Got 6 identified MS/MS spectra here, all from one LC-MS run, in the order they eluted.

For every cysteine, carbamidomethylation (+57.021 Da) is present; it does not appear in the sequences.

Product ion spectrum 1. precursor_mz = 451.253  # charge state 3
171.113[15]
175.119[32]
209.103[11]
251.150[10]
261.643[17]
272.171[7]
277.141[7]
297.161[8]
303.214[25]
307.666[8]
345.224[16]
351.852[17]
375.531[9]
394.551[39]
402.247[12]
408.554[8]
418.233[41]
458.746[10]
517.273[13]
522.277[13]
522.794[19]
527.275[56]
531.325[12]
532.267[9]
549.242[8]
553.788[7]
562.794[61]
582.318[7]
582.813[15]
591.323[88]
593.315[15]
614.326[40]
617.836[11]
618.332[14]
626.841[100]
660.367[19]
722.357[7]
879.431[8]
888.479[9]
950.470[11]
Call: VAHRLDEIDRK, 0.99
Matched intensity: 53%
Bond coverage: 7 of 10
Taxon: Ruegeria pomeroyi
Fragment matches: 303.214 = y2; 531.325 = y4; 660.367 = y5; 888.479 = y7; 522.794 = y8++; 591.323 = y9++; 394.551 = y9+++; 626.841 = y10++; 418.233 = y10+++; 171.113 = b2; 582.318 = y9-H2O++; 582.813 = y9-NH3++; 617.836 = y10-H2O++; 618.332 = y10-NH3++; 209.103 = int(AH); 522.277 = int(HRLD)

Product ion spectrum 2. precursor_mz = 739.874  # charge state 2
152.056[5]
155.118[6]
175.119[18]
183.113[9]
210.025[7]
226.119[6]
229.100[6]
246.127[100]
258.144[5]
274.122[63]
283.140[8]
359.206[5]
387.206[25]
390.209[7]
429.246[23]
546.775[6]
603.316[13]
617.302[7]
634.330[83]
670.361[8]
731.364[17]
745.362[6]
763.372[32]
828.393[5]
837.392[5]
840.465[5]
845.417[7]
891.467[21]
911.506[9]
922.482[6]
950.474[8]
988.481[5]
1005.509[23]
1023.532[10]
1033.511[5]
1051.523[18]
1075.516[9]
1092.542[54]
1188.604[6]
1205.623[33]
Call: CLLSNKEPFSQR, 0.99
Matched intensity: 78%
Bond coverage: 8 of 11
Taxon: Ruegeria pomeroyi
Fragment matches: 175.119 = y1; 390.209 = y3; 634.330 = y5; 763.372 = y6; 891.467 = y7; 1005.509 = y8; 1092.542 = y9; 546.775 = y9++; 1205.623 = y10; 603.316 = y10++; 274.122 = b2; 387.206 = b3; 845.417 = b7; 617.302 = y5-NH3; 745.362 = y6-H2O; 988.481 = y8-NH3; 1075.516 = y9-NH3; 1188.604 = y10-NH3; 828.393 = b7-NH3; 246.127 = a2; 731.364 = precursor-NH3++; 258.144 = int(KE)
Another precursor seems to contribute: RSIEYMGLTPGQK (2+), giving 429.246 = y4; 837.392 = b7; 950.474 = b8; 1051.523 = b9

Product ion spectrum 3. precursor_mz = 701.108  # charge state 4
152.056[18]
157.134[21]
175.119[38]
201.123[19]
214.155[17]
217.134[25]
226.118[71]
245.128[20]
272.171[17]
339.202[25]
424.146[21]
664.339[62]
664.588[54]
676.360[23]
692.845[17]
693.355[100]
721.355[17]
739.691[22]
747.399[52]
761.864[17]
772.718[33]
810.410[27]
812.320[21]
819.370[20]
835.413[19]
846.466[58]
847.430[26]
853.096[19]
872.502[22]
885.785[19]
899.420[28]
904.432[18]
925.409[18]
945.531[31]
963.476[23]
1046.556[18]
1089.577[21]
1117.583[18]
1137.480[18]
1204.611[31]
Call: FPQIVGPHKEDICYATTNRQEAVK, 0.90
Matched intensity: 33%
Bond coverage: 9 of 23
Taxon: Ruegeria pomeroyi
Fragment matches: 1046.556 = y9; 1117.583 = y10; 899.420 = y15++; 963.476 = y16++; 739.691 = y19+++; 772.718 = y20+++; 810.410 = y21+++; 853.096 = y22+++; 664.339 = y23++++; 245.128 = b2; 217.134 = a2; 339.202 = int(PQI); 664.588 = y23++++ isotope

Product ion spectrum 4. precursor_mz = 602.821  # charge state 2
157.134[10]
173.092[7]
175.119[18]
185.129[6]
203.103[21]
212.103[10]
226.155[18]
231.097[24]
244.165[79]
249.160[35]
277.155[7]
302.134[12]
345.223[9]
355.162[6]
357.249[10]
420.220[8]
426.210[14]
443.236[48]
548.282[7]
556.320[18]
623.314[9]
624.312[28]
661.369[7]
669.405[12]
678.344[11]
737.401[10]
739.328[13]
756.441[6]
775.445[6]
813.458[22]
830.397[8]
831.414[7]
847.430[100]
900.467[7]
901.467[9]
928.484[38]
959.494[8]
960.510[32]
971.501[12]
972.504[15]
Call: LYDGSIIPGNR, 0.99
Matched intensity: 30%
Bond coverage: 7 of 10
Taxon: Ruegeria pomeroyi
Fragment matches: 175.119 = y1; 443.236 = y4; 556.320 = y5; 669.405 = y6; 756.441 = y7; 813.458 = y8; 928.484 = y9; 277.155 = b2; 426.210 = y4-NH3; 249.160 = a2

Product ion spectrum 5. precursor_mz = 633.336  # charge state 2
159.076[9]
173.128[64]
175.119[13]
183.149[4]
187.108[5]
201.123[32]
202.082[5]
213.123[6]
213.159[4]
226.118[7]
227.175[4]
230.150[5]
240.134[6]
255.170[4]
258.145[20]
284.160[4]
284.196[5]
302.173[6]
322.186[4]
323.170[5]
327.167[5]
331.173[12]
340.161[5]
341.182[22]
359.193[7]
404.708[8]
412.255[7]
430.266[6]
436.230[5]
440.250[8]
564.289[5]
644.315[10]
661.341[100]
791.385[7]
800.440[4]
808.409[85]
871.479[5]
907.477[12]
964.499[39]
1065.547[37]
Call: SLTGVFPQNFR, 0.99
Matched intensity: 88%
Bond coverage: 9 of 10
Taxon: Ruegeria pomeroyi
Fragment matches: 175.119 = y1; 322.186 = y2; 436.230 = y3; 564.289 = y4; 661.341 = y5; 331.173 = y5++; 808.409 = y6; 404.708 = y6++; 907.477 = y7; 964.499 = y8; 1065.547 = y9; 201.123 = b2; 302.173 = b3; 359.193 = b4; 644.315 = y5-NH3; 791.385 = y6-NH3; 284.160 = b3-H2O; 341.182 = b4-H2O; 440.250 = b5-H2O; 173.128 = a2; 159.076 = int(TG); 226.118 = int(PQ); 240.134 = int(TGV-H2O); 258.145 = int(TGV); 340.161 = int(PQN)

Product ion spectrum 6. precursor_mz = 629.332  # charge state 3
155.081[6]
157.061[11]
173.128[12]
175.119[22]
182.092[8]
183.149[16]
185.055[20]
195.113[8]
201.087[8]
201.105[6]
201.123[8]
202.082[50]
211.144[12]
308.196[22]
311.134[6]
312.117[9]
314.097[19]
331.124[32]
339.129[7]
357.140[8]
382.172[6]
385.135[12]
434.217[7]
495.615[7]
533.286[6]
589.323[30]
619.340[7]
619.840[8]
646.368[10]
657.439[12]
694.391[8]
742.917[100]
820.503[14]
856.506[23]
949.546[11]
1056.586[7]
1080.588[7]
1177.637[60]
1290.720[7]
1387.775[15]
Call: SNEAPPLPMEYGALIKR, 0.99
Matched intensity: 75%
Bond coverage: 11 of 16
Taxon: Ruegeria pomeroyi
Fragment matches: 175.119 = y1; 657.439 = y6; 820.503 = y7; 949.546 = y8; 1080.588 = y9; 1177.637 = y10; 589.323 = y10++; 1290.720 = y11; 1387.775 = y12; 694.391 = y12++; 742.917 = y13++; 202.082 = b2; 331.124 = b3; 185.055 = b2-NH3; 314.097 = b3-NH3; 385.135 = b4-NH3; 183.149 = int(PL-CO); 195.113 = int(PP); 201.087 = int(EA); 211.144 = int(PL); 308.196 = int(PPL)

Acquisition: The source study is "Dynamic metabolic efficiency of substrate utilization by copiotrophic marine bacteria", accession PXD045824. The study's record names Alteromonas macleodii and Ruegeria pomeroyi DSS-3. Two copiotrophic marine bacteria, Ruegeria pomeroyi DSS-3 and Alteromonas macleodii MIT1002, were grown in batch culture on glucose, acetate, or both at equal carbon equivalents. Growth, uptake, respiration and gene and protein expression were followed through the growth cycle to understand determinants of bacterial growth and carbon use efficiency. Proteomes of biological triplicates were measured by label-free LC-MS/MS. Proteins were proteolysed with trypsin. Spectra from Orbitrap Fusion.